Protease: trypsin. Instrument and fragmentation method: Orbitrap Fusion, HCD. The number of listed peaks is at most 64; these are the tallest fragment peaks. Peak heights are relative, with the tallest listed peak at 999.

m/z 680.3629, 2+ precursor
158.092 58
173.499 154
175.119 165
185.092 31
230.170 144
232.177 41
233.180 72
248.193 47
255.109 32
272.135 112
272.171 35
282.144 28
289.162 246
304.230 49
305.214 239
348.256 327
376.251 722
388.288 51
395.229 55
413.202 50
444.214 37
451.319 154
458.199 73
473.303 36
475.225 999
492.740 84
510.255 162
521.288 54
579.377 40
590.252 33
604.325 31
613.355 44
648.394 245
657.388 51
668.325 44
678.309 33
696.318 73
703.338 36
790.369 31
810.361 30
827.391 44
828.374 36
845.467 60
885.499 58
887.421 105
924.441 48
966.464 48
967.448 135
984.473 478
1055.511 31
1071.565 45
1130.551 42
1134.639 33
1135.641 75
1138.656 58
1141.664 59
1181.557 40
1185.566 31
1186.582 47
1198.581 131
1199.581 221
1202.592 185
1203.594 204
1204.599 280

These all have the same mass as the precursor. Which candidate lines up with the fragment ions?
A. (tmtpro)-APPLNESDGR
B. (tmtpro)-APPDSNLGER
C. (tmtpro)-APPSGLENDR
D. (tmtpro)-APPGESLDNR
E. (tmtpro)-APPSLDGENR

Option E: (tmtpro)-APPSLDGENR. How many b and y ions match? 8 for A, 8 for B, 10 for C, 10 for D and 15 for E.

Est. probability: 99%
Peak identities: y1-NH3 = 158.092, y1 = 175.119, int PS = 185.092, y2-NH3 = 272.135, int PPS = 282.144, y2 = 289.162, intact tag = 305.214, a1 = 348.256, b1 = 376.251, int PPSL = 395.229, int PSLD = 413.202, y8++ = 444.214, y4-NH3 = 458.199, b2 = 473.303, y4 = 475.225, y9++ = 492.740, int PPSLD = 510.255, y5 = 590.252, b4 = 657.388, y6 = 703.338, y7 = 790.369, b6 = 885.499, y8 = 887.421, y9-H2O = 966.464, y9-NH3 = 967.448, y9 = 984.473, b8 = 1071.565